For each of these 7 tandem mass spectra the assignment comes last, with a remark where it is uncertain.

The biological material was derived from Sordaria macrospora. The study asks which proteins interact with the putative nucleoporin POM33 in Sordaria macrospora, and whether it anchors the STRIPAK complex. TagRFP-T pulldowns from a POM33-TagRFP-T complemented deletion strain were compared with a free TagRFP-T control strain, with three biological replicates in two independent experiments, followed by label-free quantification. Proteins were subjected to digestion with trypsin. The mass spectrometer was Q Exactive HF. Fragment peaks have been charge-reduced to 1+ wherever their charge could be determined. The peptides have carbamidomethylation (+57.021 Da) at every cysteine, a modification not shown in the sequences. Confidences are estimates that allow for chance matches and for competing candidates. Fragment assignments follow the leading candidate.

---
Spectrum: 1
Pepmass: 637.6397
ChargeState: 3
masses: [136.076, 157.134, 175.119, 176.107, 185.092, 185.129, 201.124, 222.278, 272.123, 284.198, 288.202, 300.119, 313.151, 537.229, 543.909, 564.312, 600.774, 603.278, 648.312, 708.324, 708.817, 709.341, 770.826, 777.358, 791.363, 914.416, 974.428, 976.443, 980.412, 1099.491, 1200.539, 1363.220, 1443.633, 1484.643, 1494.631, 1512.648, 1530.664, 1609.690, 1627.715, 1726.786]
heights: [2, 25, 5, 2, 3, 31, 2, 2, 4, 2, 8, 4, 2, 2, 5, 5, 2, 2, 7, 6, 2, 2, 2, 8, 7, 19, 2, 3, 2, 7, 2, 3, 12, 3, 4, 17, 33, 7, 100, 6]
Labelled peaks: 175.119 = y1 +R, 288.202 = y2 +L, 648.312 = y5 +ACE, 777.358 = y6 +E, 914.416 = y7 +H, 1099.491 = y9 +GQ, 1200.539 = y10 +T, 600.774 = y10 2+, 708.324 = y13 2+ +GAS, 1530.664 = y14 +S(fo), 1627.715 = y15 +P, 1726.786 = y16 +V, 185.129 = b2 +AI, 284.198 = b3 +V, 1512.648 = y14-H2O, 1609.690 = y15-H2O, 157.134 = a2
Best match: AIVPS(fo)GASTGQHEACELR
Estimated probability: 0.75
Lower-ranked matches: AIVPSGAS(fo)TGQHEACELR (0.10)
These differ only in where the modification sits.

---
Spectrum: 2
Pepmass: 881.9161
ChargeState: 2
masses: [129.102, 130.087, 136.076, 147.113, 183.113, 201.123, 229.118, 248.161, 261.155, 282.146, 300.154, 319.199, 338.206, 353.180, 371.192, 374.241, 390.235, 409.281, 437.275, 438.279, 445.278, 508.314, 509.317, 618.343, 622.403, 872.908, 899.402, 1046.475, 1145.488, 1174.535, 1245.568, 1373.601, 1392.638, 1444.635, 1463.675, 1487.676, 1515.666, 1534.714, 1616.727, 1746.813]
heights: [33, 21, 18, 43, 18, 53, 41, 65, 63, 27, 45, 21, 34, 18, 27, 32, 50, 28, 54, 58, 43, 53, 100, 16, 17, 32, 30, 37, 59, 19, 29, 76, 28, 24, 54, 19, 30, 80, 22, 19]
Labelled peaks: 147.113 = y1 +K, 248.161 = y2 +T, 319.199 = y3 +A, 390.235 = y4 +A, 618.343 = y6 +LD, 899.402 = y9 +GSD(na), 1046.475 = y10 +F, 1174.535 = y11 +Q, 1245.568 = y12 +A, 1392.638 = y13 +F, 1463.675 = y14 +A, 1534.714 = y15 +A, 229.118 = b2 +EV, 300.154 = b3 +A, 371.192 = b4 +A, 1145.488 = b11, 1373.601 = b13 +LD, 1444.635 = b14 +A, 1515.666 = b15 +A, 1616.727 = b16 +T, 129.102 = y1-H2O, 130.087 = y1-NH3, 282.146 = b3-H2O, 353.180 = b4-H2O, 201.123 = a2, 1487.676 = a15, 872.908 = prec-H2O 2+
Best match: EVAAFAQFGSDLDAATK with a sodium ion in place of a proton (+21.982 Da); the site is not settled
Estimated probability: 0.90

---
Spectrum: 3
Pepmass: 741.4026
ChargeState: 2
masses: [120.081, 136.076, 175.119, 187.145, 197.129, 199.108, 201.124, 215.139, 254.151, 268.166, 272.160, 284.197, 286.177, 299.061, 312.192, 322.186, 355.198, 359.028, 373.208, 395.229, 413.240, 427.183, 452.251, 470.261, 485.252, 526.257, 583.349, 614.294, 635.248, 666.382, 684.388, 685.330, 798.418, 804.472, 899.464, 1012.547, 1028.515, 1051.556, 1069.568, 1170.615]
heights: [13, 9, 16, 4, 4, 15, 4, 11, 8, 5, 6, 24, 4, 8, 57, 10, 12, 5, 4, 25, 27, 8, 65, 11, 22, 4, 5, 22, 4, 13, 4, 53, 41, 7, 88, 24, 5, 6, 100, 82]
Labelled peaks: 175.119 = y1 +R, 322.186 = y2 +F, 485.252 = y3 +Y, 614.294 = y4 +E, 685.330 = y5 +A, 798.418 = y6 +I, 899.464 = y7 +T, 1012.547 = y8 +L, 1069.568 = y9 +G, 1170.615 = y10 +T, 199.108 = b2 +(fo)-VA, 312.192 = b3 +L, 413.240 = b4 +T, 470.261 = b5 +G, 583.349 = b6 +L, 684.388 = b7 +T, 1051.556 = y9-H2O, 395.229 = b4-H2O, 452.251 = b5-H2O, 666.382 = b7-H2O, 284.197 = a3, 187.145 = int. LT-CO, 197.129 = int. LT-H2O, 215.139 = int. LT, 254.151 = int. LTG-H2O, 268.166 = int. ALT-H2O, 272.160 = int. LTG, 286.177 = int. ALT, 373.208 = int. TGLT, 120.081 = immonium F, 136.076 = immonium Y
Best match: (fo)-VALTGLTIAEYFR
Estimated probability: 0.90
Mods: formylation on the N-terminus
Elemental formula: C69H108N16O20
Share of listed intensity explained: 93%

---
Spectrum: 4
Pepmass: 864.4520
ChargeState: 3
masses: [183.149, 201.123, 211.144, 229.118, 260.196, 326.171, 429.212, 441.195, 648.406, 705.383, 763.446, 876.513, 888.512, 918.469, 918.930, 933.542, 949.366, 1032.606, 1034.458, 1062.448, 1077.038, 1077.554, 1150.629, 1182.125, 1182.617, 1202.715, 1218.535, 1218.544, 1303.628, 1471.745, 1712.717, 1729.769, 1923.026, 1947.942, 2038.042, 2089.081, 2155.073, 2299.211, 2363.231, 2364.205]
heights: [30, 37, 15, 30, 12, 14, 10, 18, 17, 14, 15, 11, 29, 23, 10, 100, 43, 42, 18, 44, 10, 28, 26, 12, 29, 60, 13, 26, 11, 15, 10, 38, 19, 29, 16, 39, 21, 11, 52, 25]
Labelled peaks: no assignments
Best match: unknown

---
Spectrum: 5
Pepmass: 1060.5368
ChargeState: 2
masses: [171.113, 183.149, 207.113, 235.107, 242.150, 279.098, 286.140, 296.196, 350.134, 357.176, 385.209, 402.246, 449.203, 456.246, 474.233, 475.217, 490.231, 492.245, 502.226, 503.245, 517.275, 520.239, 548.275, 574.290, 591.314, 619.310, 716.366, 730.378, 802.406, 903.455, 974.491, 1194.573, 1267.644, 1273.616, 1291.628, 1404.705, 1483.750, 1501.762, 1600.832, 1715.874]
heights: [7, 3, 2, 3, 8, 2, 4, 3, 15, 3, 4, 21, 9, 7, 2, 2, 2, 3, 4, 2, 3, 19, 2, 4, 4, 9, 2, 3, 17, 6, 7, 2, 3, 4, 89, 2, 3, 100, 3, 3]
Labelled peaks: 402.246 = y3 +NLR, 517.275 = y4 +N(deam), 802.406 = y7 +PST, 903.455 = y8 +T, 974.491 = y9 +A, 1194.573 = y11 +GY, 1291.628 = y12 +P, 1404.705 = y13 +I, 1501.762 = y14 +P, 1600.832 = y15 +V, 1715.874 = y16 +D, 171.113 = b2 +AV, 242.150 = b3 +A, 520.239 = b5 +YD, 619.310 = b6 +V, 716.366 = b7 +P, 1273.616 = y12-H2O, 1483.750 = y14-H2O, 502.226 = b5-H2O, 492.245 = a5, 591.314 = a6, 207.113 = int. AY-CO, 235.107 = int. AY, 279.098 = int. YD, 286.140 = int. TPS, 350.134 = int. AYD, 357.176 = int. ATPS, 449.203 = int. VAYD, 475.217 = int. YDVP, 490.231 = int. PGYAT
Best match: AVAYDVPIPGYATPSTN(deam)NLR
Estimated probability: 0.98
Mods: deamidation on N17
Elemental formula: C95H146N24O31
Share of listed intensity explained: 91%

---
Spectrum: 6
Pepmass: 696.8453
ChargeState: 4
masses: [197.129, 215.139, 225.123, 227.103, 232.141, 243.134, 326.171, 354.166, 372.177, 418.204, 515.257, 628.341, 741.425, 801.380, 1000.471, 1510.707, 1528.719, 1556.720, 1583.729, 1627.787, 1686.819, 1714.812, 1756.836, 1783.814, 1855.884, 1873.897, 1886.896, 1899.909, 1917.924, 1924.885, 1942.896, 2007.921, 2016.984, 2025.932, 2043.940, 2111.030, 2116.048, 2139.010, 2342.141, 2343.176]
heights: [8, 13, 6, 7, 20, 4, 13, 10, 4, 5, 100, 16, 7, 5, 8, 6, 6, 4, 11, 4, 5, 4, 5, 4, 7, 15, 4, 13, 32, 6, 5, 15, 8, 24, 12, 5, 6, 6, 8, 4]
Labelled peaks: 232.141 = y2 +GR, 418.204 = y4 +AD, 515.257 = y5 +P, 628.341 = y6 +I, 741.425 = y7 +I, 1917.924 = y18, 2016.984 = y19 +V, 2116.048 = y20 +V, 2342.141 = y22 +PE, 243.134 = b2 +EI, 372.177 = b3 +E, 1528.719 = b14, 1627.787 = b15 +V, 1756.836 = b16 +E, 1942.896 = b18 +EG, 2043.940 = b19 +T, 1899.909 = y18-H2O, 225.123 = b2-H2O, 354.166 = b3-H2O, 1510.707 = b14-H2O, 1924.885 = b18-H2O, 2025.932 = b19-H2O, 2139.010 = b20-H2O, 215.139 = a2, 197.129 = int. VP, 227.103 = int. PE, 326.171 = int. PEV
Best match: EIEAPEVVPGDILQVEEGTIIPADGR + a calcium ion in place of two protons (+37.947 Da) (site open)
Estimated probability: 0.90

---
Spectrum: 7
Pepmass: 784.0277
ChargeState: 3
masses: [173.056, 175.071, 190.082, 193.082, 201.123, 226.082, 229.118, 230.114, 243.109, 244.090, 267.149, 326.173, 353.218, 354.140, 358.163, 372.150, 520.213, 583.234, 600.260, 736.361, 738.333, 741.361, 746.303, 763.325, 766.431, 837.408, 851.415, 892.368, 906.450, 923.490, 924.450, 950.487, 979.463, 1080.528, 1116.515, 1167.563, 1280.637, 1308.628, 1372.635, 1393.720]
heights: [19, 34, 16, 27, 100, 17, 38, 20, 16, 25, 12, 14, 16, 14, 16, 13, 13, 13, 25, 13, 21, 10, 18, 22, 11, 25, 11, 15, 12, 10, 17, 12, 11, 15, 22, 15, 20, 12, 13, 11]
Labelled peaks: 193.082 = y2 +SS, 1116.515 = y10, 229.118 = b2 +DI, 358.163 = b3 +E, 600.260 = b5 +NQ, 763.325 = b6 +Y, 892.368 = b7 +E, 175.071 = y2-H2O, 583.234 = b5-NH3, 746.303 = b6-NH3, 201.123 = a2, 230.114 = int. TQ, 243.109 = int. NQ, 354.140 = int. ENQ-H2O, 372.150 = int. ENQ
Best match: DIENQYETQITQIEHEVSSS
Estimated probability: 0.90
Mods: none
Elemental formula: C98H152N26O41
Share of listed intensity explained: 52%